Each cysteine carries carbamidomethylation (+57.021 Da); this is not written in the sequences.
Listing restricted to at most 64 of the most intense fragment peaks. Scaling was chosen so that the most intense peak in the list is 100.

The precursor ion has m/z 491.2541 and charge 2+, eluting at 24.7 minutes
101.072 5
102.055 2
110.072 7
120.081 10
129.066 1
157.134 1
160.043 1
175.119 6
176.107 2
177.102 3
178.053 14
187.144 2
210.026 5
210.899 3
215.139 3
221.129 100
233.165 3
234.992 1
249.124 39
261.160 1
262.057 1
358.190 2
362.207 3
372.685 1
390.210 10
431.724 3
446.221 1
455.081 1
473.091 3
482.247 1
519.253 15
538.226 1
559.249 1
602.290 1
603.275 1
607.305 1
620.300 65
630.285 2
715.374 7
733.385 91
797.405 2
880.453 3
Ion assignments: 101.072 [Q immonium]; 102.055 [E immonium]; 120.081 [F immonium]; 175.119 [y(1)+]; 187.144 [internal-LT-CO]; 215.139 [internal-LT]; 221.129 [a(2)+]; 233.165 [internal-FL-CO]; 249.124 [b(2)+]; 261.160 [internal-FL]; 358.190 [y(6)-H2O++]; 362.207 [b(3)+]; 390.210 [y(3)+]; 431.724 [y(7)-H2O++]; 482.247 [precursor-H2O++]; 519.253 [y(4)+]; 602.290 [y(5)-H2O+]; 603.275 [y(5)-NH3+]; 620.300 [y(5)+]; 715.374 [y(6)-H2O+]; 733.385 [y(6)+]; 880.453 [y(7)+]
Putative peptide: TFLTESQR (secure)
Modified residues: none; Formula: C42H68N12O15; Monoisotopic mass: 980.4927 Da; Precursor error: +1.0 ppm; Intensity explained: 87%; Bonds covered: 6 of 7; Protein's organism: Homo sapiens; Observed mass: 980.494 Da

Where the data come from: Sampled organism(s): Homo sapiens. The proteins underwent trypsin digestion. Fragmentation used: HCD.